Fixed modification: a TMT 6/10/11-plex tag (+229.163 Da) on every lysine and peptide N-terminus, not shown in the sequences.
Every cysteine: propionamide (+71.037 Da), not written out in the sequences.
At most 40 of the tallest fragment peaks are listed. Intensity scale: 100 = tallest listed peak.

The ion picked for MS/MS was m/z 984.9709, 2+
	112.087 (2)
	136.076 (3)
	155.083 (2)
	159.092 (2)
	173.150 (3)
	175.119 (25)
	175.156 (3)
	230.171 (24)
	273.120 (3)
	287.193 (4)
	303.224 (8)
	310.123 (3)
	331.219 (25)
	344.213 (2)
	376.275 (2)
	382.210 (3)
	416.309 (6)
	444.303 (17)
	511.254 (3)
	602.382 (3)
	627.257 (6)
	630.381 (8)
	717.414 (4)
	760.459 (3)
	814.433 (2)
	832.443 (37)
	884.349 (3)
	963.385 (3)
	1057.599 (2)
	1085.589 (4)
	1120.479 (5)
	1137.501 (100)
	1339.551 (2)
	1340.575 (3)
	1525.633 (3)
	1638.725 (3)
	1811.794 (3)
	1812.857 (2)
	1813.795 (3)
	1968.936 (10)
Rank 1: TLWSDPGVQECYDR
Posterior probability: 0.99
Modified residues: only the fixed ones
Formula: C83[13C]4H130N21[15N]O28S
Calculated monoisotopic mass: 1967.9250 Da
Precursor error: +1.1 ppm
Bond coverage: 8 of 13
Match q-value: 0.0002
Neutral mass: 1967.927 Da
What each peak is: [(112.087, "R-NH3 immonium"), (136.076, "Y immonium"), (155.083, "int PG"), (159.092, "W immonium"), (175.119, "y1"), (230.171, "whole tag"), (273.120, "y2-NH3"), (303.224, "a1"), (331.219, "b1"), (382.210, "int PGVQ"), (416.309, "a2"), (444.303, "b2"), (511.254, "int PGVQE"), (602.382, "a3"), (627.257, "y4"), (630.381, "b3"), (717.414, "b4"), (814.433, "b5-H2O"), (832.443, "b5"), (1085.589, "b8"), (1120.479, "y9-NH3"), (1137.501, "y9"), (1339.551, "y11"), (1525.633, "y12"), (1638.725, "y13"), (1968.936, "prec")]

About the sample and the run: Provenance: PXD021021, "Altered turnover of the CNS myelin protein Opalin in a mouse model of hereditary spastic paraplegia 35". This sample is of Mus musculus origin. Recorded for this sample: material: brain myelin; mixed conditions: wild type and FA2H knockout at 6, 13 and 17 months. The proteins were cleaved with trypsin. Instrument of acquisition: LTQ Orbitrap Velos. Where isotope peaks gave a fragment's charge, it was converted to its singly charged m/z.